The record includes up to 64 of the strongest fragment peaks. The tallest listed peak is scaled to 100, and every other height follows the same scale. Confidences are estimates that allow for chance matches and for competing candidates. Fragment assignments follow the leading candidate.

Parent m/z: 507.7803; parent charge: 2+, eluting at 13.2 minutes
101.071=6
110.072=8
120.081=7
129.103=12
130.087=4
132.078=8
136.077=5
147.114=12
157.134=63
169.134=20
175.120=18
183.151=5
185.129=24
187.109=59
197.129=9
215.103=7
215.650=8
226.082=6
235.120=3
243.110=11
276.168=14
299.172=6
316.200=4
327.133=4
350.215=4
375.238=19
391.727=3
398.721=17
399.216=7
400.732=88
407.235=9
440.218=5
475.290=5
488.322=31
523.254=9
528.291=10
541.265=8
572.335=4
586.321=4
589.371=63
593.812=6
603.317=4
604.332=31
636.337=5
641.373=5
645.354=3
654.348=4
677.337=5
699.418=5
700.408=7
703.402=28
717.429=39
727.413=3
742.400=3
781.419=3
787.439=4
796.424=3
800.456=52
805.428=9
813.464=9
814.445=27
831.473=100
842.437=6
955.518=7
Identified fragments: y1 = 147.114, y4 = 475.290, y5 = 604.332, y6 = 703.402, y7 = 800.456, y7 2+ = 400.732, b2 = 215.103, y1-H2O = 129.103, y1-NH3 = 130.087, y5-H2O = 586.321, y7-H2O 2+ = 391.727, a2 = 187.109, internal-PVEN = 440.218, internal-PVENT = 541.265, internal-PVENTI = 654.348
Peptide call: DVPVENTIK
Est. probability: 0.99
Modifications: none; Mass error: +6.6 ppm; Bonds covered: 5 of 8; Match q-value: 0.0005; Protein match: Glutamate mutase epsilon subunit (glmE, A0A8S0VVH7)

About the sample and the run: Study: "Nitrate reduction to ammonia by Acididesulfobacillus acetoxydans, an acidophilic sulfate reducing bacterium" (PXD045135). Derived from Acididesulfobacillus acetoxydans. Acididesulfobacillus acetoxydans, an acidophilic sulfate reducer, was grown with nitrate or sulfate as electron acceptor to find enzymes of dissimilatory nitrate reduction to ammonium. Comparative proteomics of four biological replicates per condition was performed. The proteins had been digested by trypsin. Tandem mass spectra were obtained on Orbitrap Exploris 480 by means of HCD fragmentation.